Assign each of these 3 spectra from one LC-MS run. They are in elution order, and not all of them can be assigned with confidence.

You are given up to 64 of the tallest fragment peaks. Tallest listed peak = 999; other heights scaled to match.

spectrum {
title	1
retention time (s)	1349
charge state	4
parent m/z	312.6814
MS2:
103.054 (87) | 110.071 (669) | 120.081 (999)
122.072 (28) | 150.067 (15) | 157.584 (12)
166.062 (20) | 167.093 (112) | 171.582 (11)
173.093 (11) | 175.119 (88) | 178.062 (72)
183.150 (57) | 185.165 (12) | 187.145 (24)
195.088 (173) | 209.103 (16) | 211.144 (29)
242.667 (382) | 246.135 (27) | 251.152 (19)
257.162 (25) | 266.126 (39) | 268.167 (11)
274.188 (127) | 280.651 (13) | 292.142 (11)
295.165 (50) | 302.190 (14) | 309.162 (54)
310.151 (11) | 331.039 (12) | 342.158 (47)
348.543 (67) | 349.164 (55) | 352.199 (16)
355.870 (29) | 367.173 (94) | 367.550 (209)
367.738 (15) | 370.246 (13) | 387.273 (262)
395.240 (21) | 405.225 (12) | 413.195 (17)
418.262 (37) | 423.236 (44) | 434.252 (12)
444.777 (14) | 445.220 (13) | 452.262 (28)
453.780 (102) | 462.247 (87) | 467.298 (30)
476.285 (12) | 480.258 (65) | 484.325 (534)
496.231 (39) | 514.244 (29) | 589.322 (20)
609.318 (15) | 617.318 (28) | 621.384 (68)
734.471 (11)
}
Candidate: FGHATIHPLVR, almost certain, 99%
Backbone bonds with an ion: 10 of 10
Peaks accounted for: immonium H = 110.07; immonium F = 120.08; internal-GH-CO = 167.09; b3++ = 171.58; internal-AT = 173.09; y1 = 175.12; internal-PL-CO = 183.15; internal-GH = 195.09; internal-HA = 209.10; internal-PL = 211.14; y4++ = 242.67; internal-IH = 251.15; y2-NH3 = 257.16; internal-GHA = 266.13; y2 = 274.19; internal-HAT-H2O = 292.14; internal-HAT = 310.15; b3 = 342.16; y9+++ = 348.54; internal-TIH = 352.20; internal-GHAT = 367.17; y10+++ = 367.55; y6++ = 367.74; y3-NH3 = 370.25; y3 = 387.27; b4 = 413.20; y7++ = 418.26; internal-HATI = 423.24; y8-H2O++ = 444.78; y8++ = 453.78; y4-NH3 = 467.30; y4 = 484.33; b5-H2O = 496.23; b5 = 514.24; b6-H2O = 609.32; y5 = 621.38; y6 = 734.47

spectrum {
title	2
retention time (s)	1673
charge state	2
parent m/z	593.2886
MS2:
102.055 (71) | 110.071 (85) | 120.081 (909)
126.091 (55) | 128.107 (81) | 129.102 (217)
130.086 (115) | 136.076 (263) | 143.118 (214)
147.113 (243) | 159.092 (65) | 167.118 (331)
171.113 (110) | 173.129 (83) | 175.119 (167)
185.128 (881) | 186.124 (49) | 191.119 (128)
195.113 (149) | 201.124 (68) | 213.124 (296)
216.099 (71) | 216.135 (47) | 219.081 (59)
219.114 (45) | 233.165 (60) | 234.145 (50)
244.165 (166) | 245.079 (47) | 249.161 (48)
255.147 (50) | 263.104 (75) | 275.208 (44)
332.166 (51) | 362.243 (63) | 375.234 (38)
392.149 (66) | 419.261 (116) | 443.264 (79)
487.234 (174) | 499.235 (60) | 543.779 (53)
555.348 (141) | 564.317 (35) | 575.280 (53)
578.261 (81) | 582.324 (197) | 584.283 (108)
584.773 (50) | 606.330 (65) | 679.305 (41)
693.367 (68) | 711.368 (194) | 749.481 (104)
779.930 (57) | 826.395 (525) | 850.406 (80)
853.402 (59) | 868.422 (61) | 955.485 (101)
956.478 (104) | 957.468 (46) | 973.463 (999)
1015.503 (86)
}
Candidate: [Acetyl]-GLFDEYGSKK, highly likely, 90%
Backbone bonds with an ion: 9 of 9
Peaks accounted for: immonium E = 102.06; immonium F = 120.08; y1-H2O = 129.10; y1-NH3 = 130.09; immonium Y = 136.08; y1 = 147.11; a2 = 185.13; b2-H2O = 195.11; b2 = 213.12; internal-SK = 216.14; internal-DE = 245.08; internal-FD = 263.10; y2 = 275.21; y3 = 362.24; y4 = 419.26; y8++ = 487.23; y9++ = 543.78; y5-H2O = 564.32; y5 = 582.32; p-H2O++ = 584.28; y6 = 711.37; y7 = 826.40; y8 = 973.46

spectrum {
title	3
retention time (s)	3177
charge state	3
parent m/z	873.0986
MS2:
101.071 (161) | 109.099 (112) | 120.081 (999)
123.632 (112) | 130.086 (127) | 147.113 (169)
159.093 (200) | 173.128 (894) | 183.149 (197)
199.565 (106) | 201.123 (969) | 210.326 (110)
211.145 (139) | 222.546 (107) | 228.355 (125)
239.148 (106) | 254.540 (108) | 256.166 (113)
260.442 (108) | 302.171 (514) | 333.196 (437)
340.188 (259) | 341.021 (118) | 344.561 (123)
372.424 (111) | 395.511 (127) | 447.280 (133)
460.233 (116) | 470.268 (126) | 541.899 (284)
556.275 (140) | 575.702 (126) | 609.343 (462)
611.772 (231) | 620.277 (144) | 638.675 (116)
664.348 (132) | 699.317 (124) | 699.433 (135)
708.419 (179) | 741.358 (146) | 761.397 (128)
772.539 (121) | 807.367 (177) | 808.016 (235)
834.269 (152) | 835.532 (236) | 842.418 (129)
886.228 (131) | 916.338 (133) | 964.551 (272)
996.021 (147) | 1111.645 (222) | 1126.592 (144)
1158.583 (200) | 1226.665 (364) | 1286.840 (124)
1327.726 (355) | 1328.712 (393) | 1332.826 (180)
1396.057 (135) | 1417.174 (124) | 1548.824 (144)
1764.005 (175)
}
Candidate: SLTPLEGTQDTFTNFQ[Deamidated]QVYLWK, less likely, 25% or SLTPLEGTQDTFTN[Deamidated]FQQVYLWK, less likely, 25% or SLTPLEGTQDTFTNFQQ[Deamidated]VYLWK, less likely, 20% or SLTPLEGTQ[Deamidated]DTFTNFQQVYLWK, less likely, 15%
Peaks accounted for (best match): immonium Q = 101.07; immonium F = 120.08; y1-NH3 = 130.09; y1 = 147.11; immonium W = 159.09; a2 = 173.13; b2 = 201.12; b3 = 302.17; y2 = 333.20; internal-PLE = 340.19; y4 = 609.34; y10++ = 664.35; y5 = 708.42; y19++ = 1158.58

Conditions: The sample derives from Homo sapiens. Proteolysis was carried out with trypsin. MS2 fragmentation method: HCD.